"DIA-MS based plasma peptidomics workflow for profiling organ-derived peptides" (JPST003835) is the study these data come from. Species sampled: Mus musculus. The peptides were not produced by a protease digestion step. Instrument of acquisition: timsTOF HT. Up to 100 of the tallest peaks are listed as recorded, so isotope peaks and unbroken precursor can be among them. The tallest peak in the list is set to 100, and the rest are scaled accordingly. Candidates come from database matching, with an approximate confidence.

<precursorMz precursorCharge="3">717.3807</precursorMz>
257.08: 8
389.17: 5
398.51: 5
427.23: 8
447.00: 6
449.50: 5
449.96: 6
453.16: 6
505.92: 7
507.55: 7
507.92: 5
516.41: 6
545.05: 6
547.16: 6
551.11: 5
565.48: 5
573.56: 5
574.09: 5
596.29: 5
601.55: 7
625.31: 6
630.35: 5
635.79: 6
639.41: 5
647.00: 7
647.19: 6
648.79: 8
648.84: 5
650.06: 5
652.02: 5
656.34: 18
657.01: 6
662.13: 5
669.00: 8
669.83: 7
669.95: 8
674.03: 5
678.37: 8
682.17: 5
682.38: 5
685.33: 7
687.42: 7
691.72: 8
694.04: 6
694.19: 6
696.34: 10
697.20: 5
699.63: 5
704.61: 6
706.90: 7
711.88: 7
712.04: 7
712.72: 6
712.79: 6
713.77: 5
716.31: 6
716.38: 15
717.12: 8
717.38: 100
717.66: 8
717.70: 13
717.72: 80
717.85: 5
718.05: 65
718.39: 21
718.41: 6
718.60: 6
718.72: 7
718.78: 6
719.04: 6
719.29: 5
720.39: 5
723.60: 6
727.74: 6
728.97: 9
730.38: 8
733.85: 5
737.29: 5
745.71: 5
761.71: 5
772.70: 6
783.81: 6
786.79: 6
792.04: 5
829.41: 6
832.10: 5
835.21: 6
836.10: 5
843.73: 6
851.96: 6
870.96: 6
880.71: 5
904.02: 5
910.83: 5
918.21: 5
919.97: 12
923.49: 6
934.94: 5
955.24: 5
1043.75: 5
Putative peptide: ALKTVINDPSYKENAMRLS (tentative, 60%)
Measured neutral mass: 2149.120 Da
Ion assignments: b13++ (730.38), parent+++ (717.38), parent+++ 13C (717.72), parent+++ 13C2 (718.05), parent+++ 13C3 (718.39)